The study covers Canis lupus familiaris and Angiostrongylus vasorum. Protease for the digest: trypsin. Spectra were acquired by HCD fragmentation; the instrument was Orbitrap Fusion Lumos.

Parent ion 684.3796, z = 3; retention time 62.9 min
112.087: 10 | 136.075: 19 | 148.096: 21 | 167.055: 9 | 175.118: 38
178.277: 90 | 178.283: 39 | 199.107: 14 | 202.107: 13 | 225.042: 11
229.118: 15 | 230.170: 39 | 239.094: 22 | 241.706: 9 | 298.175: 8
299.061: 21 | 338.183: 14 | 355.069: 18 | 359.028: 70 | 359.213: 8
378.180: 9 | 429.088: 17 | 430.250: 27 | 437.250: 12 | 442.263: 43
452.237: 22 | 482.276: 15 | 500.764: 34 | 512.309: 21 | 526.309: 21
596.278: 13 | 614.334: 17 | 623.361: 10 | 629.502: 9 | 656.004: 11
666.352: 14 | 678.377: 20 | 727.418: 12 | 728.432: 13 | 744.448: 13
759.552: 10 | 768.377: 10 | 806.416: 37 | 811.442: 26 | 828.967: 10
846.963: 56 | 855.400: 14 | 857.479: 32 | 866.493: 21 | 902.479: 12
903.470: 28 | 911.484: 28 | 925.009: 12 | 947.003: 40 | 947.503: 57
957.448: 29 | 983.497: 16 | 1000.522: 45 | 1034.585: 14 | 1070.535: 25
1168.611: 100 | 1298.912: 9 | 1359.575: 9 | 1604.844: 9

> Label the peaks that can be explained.
175.118 -> y(1), 338.183 -> y(2), 596.278 -> y(6), 806.416 -> y(8), 903.470 -> y(9), 452.237 -> y(9)++, 1000.522 -> y(10), 500.764 -> y(10)++, 1168.611 -> y(12), 811.442 -> y(16)++, 846.963 -> y(17)++, 359.213 -> b(1), 430.250 -> b(2), 614.334 -> b(4), 727.418 -> b(5), 442.263 -> b(6)++, 526.309 -> b(8)++, 623.361 -> b(10)++, 728.432 -> b(12)++, 828.967 -> b(15)++, 857.479 -> b(16)++, 378.180 -> y(3)-NH3, 983.497 -> y(10)-NH3, 1604.844 -> y(16)-NH3, 866.493 -> b(6)-NH3, 482.276 -> b(7)-NH3++, 1034.585 -> b(8)-NH3, 678.377 -> p-H2O+++, 298.175 -> int PSL, 112.087 -> imm. R-NH3, 136.075 -> imm. Y, 230.170 -> tag ion

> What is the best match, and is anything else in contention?
(+229.16)-EAPSLRPAPPPISGGGYR
How sure: 99%
Next best: nothing close

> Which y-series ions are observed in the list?
y1, y2, y6, y8, y9, y10, y12, y16 and y17.

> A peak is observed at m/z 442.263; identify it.
m/z 442.263 is b(6)++: the first 6 residues (EAPSLR), charge 2+.

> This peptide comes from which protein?
Fibrinogen beta chain (A0A8C0RFP0, Canis lupus), residues 59 to 76; it is shared, with other genes numbering 2.